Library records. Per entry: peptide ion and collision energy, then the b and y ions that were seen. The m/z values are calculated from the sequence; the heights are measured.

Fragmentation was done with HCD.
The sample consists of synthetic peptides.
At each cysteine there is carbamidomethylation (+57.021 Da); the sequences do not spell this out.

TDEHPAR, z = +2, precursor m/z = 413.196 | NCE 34
m/z: 175.119 | I: 1.000 [y1]
m/z: 343.209 | I: 0.255 [y3]
m/z: 480.268 | I: 0.130 [y4]

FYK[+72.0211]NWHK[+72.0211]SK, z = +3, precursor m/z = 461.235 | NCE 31
m/z: 147.113 | I: 0.361 [y1]
m/z: 234.145 | I: 0.256 [y2]
m/z: 256.131 | I: 0.005 [b3++]
m/z: 286.164 | I: 0.097 [y4++]
m/z: 311.139 | I: 0.063 [b2]
m/z: 379.203 | I: 0.040 [y5++]
m/z: 434.261 | I: 0.420 [y3]
m/z: 436.225 | I: 0.110 [y6++]
m/z: 511.255 | I: 0.048 [b3]
m/z: 536.283 | I: 1.000 [y7++]
m/z: 571.320 | I: 0.407 [y4]
m/z: 617.814 | I: 0.689 [y8++]
m/z: 625.298 | I: 0.020 [b4]
m/z: 757.399 | I: 0.284 [y5]
m/z: 811.377 | I: 0.005 [b5]
m/z: 871.442 | I: 0.363 [y6]
m/z: 1071.558 | I: 0.034 [y7]

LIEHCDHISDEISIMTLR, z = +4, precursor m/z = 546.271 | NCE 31
m/z: 175.119 | I: 0.280 [y1]
m/z: 227.175 | I: 0.102 [b2]
m/z: 247.142 | I: 0.004 [b4++]
m/z: 260.649 | I: 0.111 [y4++]
m/z: 288.203 | I: 0.081 [y2]
m/z: 317.191 | I: 0.046 [y5++]
m/z: 356.218 | I: 0.031 [b3]
m/z: 389.251 | I: 0.519 [y3]
m/z: 417.249 | I: 0.012 [y7++]
m/z: 450.531 | I: 0.004 [b11+++]
m/z: 453.200 | I: 0.166 [b7++]
m/z: 493.277 | I: 0.042 [b4]
m/z: 509.742 | I: 0.078 [b8++]
m/z: 517.237 | I: 0.020 [b13+++]
m/z: 520.291 | I: 1.000 [y4]
m/z: 553.258 | I: 0.069 [b9++]
m/z: 610.772 | I: 0.307 [b10++]
m/z: 633.375 | I: 0.260 [y5]
m/z: 653.308 | I: 0.018 [b5]
m/z: 675.293 | I: 0.790 [b11++]
m/z: 720.407 | I: 0.439 [y6]
m/z: 731.835 | I: 0.106 [b12++]
m/z: 768.334 | I: 0.030 [b6]
m/z: 775.351 | I: 0.128 [b13++]
m/z: 831.893 | I: 0.007 [b14++]
m/z: 833.491 | I: 0.008 [y7]
m/z: 845.400 | I: 0.007 [y14++]
m/z: 905.393 | I: 0.070 [b7]
m/z: 913.930 | I: 0.001 [y15++]
m/z: 1018.477 | I: 0.097 [b8]
m/z: 1105.510 | I: 0.006 [b9]
m/z: 1220.536 | I: 0.019 [b10]
m/z: 1349.579 | I: 0.037 [b11]

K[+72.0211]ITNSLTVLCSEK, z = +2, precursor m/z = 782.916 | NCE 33
m/z: 147.113 | I: 0.235 [y1]
m/z: 276.155 | I: 0.047 [y2]
m/z: 314.207 | I: 1.000 [b2]
m/z: 363.187 | I: 0.242 [y3]
m/z: 415.255 | I: 0.337 [b3]
m/z: 616.330 | I: 0.126 [b5]
m/z: 645.342 | I: 0.049 [b11++]
m/z: 729.414 | I: 0.045 [b6]

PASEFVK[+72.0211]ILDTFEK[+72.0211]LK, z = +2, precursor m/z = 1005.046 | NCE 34
m/z: 147.113 | I: 0.248 [y1]
m/z: 169.097 | I: 0.655 [b2]
m/z: 256.129 | I: 0.697 [b3]
m/z: 260.197 | I: 0.114 [y2]
m/z: 385.172 | I: 0.803 [b4]
m/z: 460.313 | I: 0.488 [y3]
m/z: 532.240 | I: 1.000 [b5]
m/z: 589.356 | I: 0.406 [y4]
m/z: 631.309 | I: 0.394 [b6]
m/z: 736.424 | I: 0.255 [y5]
m/z: 831.425 | I: 0.408 [b7]
m/z: 837.472 | I: 0.623 [y6]
m/z: 944.509 | I: 0.155 [b8]
m/z: 952.499 | I: 0.556 [y7]
m/z: 1065.583 | I: 0.916 [y8]
m/z: 1178.667 | I: 0.739 [y9]
m/z: 1378.783 | I: 0.874 [y10]
m/z: 1477.851 | I: 0.417 [y11]
m/z: 1624.920 | I: 0.176 [y12]

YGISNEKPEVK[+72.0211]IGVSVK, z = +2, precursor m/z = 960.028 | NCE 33
m/z: 147.113 | I: 0.234 [y1]
m/z: 221.092 | I: 0.103 [b2]
m/z: 246.181 | I: 0.107 [y2]
m/z: 333.213 | I: 0.301 [y3]
m/z: 334.176 | I: 0.062 [b3]
m/z: 421.208 | I: 0.039 [b4]
m/z: 432.282 | I: 0.066 [y4]
m/z: 489.303 | I: 0.322 [y5]
m/z: 564.337 | I: 0.035 [y10++]
m/z: 602.387 | I: 0.192 [y6]
m/z: 628.385 | I: 0.029 [y11++]
m/z: 659.338 | I: 0.088 [b11++]
m/z: 664.294 | I: 0.111 [b6]
m/z: 744.391 | I: 0.026 [b13++]
m/z: 792.389 | I: 0.113 [b7]
m/z: 793.443 | I: 0.091 [y14++]
m/z: 793.925 | I: 0.064 [b14++]
m/z: 802.503 | I: 0.148 [y7]
m/z: 849.985 | I: 0.046 [y15++]
m/z: 901.572 | I: 0.094 [y8]
m/z: 1030.614 | I: 0.056 [y9]
m/z: 1117.552 | I: 0.127 [b10]
m/z: 1127.667 | I: 1.000 [y10]
m/z: 1255.762 | I: 0.186 [y11]
m/z: 1317.668 | I: 0.110 [b11]
m/z: 1384.805 | I: 0.087 [y12]
m/z: 1430.753 | I: 0.039 [b12]
m/z: 1487.774 | I: 0.062 [b13]
m/z: 1498.848 | I: 0.044 [y13]
m/z: 1585.880 | I: 0.066 [y14]
m/z: 1586.842 | I: 0.070 [b14]

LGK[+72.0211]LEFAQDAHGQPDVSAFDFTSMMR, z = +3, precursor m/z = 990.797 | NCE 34
m/z: 171.113 | I: 0.289 [b2]
m/z: 175.119 | I: 0.922 [y1]
m/z: 306.159 | I: 0.233 [y2]
m/z: 371.229 | I: 1.000 [b3]
m/z: 772.348 | I: 0.294 [y6]
m/z: 1503.661 | I: 0.546 [y13]
m/z: 1688.741 | I: 0.239 [y15]

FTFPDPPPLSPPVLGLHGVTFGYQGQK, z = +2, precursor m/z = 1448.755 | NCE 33
m/z: 147.113 | I: 0.084 [y1]
m/z: 249.123 | I: 0.244 [b2]
m/z: 332.193 | I: 0.317 [y3]
m/z: 460.251 | I: 0.183 [y4]
m/z: 623.315 | I: 0.067 [y5]
m/z: 680.336 | I: 0.476 [y6]
m/z: 827.405 | I: 0.252 [y7]
m/z: 899.486 | I: 0.573 [y17++]
m/z: 928.452 | I: 0.591 [y8]
m/z: 943.002 | I: 0.089 [y18++]
m/z: 1048.070 | I: 0.184 [y20++]
m/z: 1084.542 | I: 0.594 [y10]
m/z: 1096.597 | I: 0.855 [y21++]
m/z: 1099.546 | I: 0.147 [b10]
m/z: 1145.123 | I: 1.000 [y22++]
m/z: 1221.601 | I: 0.508 [y11]
m/z: 1334.685 | I: 0.091 [y12]
m/z: 1391.707 | I: 0.435 [y13]
m/z: 1392.720 | I: 0.135 [b13]
m/z: 1504.791 | I: 0.168 [y14]
m/z: 1505.804 | I: 0.142 [b14]
m/z: 1700.912 | I: 0.191 [y16]
m/z: 1797.965 | I: 0.806 [y17]
m/z: 1884.997 | I: 0.140 [y18]

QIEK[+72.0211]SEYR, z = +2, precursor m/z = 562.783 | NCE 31
m/z: 175.119 | I: 0.648 [y1]
m/z: 242.150 | I: 0.056 [b2]
m/z: 338.182 | I: 0.279 [y2]
m/z: 371.193 | I: 0.052 [b3]
m/z: 377.690 | I: 0.068 [y5++]
m/z: 467.225 | I: 0.118 [y3]
m/z: 554.257 | I: 1.000 [y4]
m/z: 571.309 | I: 0.006 [b4]
m/z: 754.373 | I: 0.195 [y5]
m/z: 883.416 | I: 0.395 [y6]
m/z: 996.500 | I: 0.026 [y7]

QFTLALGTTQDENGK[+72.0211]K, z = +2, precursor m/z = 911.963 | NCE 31
m/z: 147.113 | I: 0.220 [y1]
m/z: 276.134 | I: 0.376 [b2]
m/z: 347.229 | I: 0.137 [y2]
m/z: 377.182 | I: 0.230 [b3]
m/z: 404.250 | I: 0.163 [y3]
m/z: 518.293 | I: 0.182 [y4]
m/z: 561.303 | I: 0.112 [b5]
m/z: 647.336 | I: 0.220 [y5]
m/z: 674.387 | I: 0.053 [b6]
m/z: 731.409 | I: 0.037 [b7]
m/z: 762.363 | I: 0.107 [y6]
m/z: 890.421 | I: 0.133 [y7]
m/z: 991.469 | I: 0.275 [y8]
m/z: 1061.563 | I: 0.035 [b10]
m/z: 1092.517 | I: 0.164 [y9]
m/z: 1149.538 | I: 1.000 [y10]
m/z: 1176.589 | I: 0.007 [b11]
m/z: 1262.622 | I: 0.693 [y11]
m/z: 1333.659 | I: 0.298 [y12]
m/z: 1446.743 | I: 0.124 [y13]
m/z: 1547.791 | I: 0.159 [y14]
m/z: 1694.859 | I: 0.010 [y15]

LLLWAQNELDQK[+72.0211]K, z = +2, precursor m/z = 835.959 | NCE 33
m/z: 147.113 | I: 0.208 [y1]
m/z: 227.175 | I: 1.000 [b2]
m/z: 340.259 | I: 0.196 [b3]
m/z: 347.229 | I: 0.236 [y2]
m/z: 475.287 | I: 0.126 [y3]
m/z: 526.339 | I: 0.055 [b4]
m/z: 590.314 | I: 0.194 [y4]
m/z: 597.376 | I: 0.046 [b5]
m/z: 703.398 | I: 0.164 [y5]
m/z: 832.441 | I: 0.064 [y6]
m/z: 946.484 | I: 0.323 [y7]
m/z: 1074.543 | I: 0.112 [y8]
m/z: 1145.580 | I: 0.697 [y9]
m/z: 1331.659 | I: 0.317 [y10]
m/z: 1444.743 | I: 0.085 [y11]

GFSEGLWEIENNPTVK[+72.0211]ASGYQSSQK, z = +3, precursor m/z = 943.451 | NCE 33
m/z: 147.113 | I: 0.100 [y1]
m/z: 181.605 | I: 0.086 [y3++]
m/z: 205.097 | I: 0.143 [b2]
m/z: 225.121 | I: 0.033 [y4++]
m/z: 275.171 | I: 0.073 [y2]
m/z: 292.129 | I: 0.129 [b3]
m/z: 362.203 | I: 0.208 [y3]
m/z: 421.172 | I: 0.049 [b4]
m/z: 449.235 | I: 0.339 [y4]
m/z: 577.294 | I: 0.239 [y5]
m/z: 578.286 | I: 0.072 [y10++]
m/z: 591.277 | I: 0.114 [b6]
m/z: 627.820 | I: 0.031 [y11++]
m/z: 726.870 | I: 0.167 [y13++]
m/z: 740.357 | I: 0.167 [y6]
m/z: 777.357 | I: 0.179 [b7]
m/z: 797.379 | I: 0.440 [y7]
m/z: 884.411 | I: 1.000 [y8]
m/z: 906.399 | I: 0.132 [b8]
m/z: 937.452 | I: 0.091 [b16++]
m/z: 955.448 | I: 0.962 [y9]
m/z: 1019.483 | I: 0.068 [b9]
m/z: 1148.526 | I: 0.052 [b10]
m/z: 1155.564 | I: 0.984 [y10]
m/z: 1254.632 | I: 0.366 [y11]
m/z: 1262.569 | I: 0.061 [b11]
m/z: 1355.680 | I: 0.109 [y12]
m/z: 1376.612 | I: 0.059 [b12]
m/z: 1452.733 | I: 0.236 [y13]
m/z: 1566.776 | I: 0.033 [y14]
m/z: 1673.781 | I: 0.040 [b15]

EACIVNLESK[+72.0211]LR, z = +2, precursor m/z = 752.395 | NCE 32
m/z: 175.119 | I: 0.678 [y1]
m/z: 201.087 | I: 0.084 [b2]
m/z: 288.203 | I: 0.102 [y2]
m/z: 361.118 | I: 0.008 [b3]
m/z: 488.319 | I: 0.089 [y3]
m/z: 575.351 | I: 0.373 [y4]
m/z: 704.394 | I: 0.512 [y5]
m/z: 817.478 | I: 0.243 [y6]
m/z: 929.440 | I: 0.025 [b8]
m/z: 931.521 | I: 1.000 [y7]
m/z: 1030.589 | I: 0.739 [y8]
m/z: 1143.673 | I: 0.337 [y9]